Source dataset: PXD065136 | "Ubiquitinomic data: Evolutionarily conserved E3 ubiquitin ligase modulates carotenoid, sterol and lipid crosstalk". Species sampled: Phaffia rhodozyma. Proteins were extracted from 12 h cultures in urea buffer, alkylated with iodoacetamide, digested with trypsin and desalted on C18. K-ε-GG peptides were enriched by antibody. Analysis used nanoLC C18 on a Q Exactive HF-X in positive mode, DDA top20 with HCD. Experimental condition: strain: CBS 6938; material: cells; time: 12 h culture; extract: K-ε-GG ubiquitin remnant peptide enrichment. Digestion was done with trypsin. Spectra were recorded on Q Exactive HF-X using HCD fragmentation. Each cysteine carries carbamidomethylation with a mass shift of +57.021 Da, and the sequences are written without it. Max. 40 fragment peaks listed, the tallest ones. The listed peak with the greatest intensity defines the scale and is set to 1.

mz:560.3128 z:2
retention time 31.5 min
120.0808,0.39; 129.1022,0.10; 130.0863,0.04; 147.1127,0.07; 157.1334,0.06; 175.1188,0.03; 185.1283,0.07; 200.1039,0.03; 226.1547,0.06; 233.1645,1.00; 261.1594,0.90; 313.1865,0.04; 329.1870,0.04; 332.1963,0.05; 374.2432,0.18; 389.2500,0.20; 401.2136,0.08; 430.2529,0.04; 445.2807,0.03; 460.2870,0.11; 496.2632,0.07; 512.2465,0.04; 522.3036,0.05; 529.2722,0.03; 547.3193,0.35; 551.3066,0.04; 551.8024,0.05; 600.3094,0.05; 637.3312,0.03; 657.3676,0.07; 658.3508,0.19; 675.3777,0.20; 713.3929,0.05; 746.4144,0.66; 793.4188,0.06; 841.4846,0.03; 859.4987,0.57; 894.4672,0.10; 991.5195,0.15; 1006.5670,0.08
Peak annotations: 175.1188 (y1); 522.3036 (y4); 637.3312 (y5); 793.4188 (y7); 894.4672 (y8); 991.5195 (y9); 496.2632 (y9 2+); 226.1547 (b2); 551.3066 (p-H2O 2+); 551.8024 (p-NH3 2+)
Putative IDs:
- KPTGVDLYAR	0.90
Elemental formula: C50H82N14O15
Theoretical neutral mass: 1118.6084 Da
Precursor mass error: +2.4 ppm
Source protein: Probable phosphate transport protein mir1 (A0A0F7SRC9)
Taxon: Phaffia rhodozyma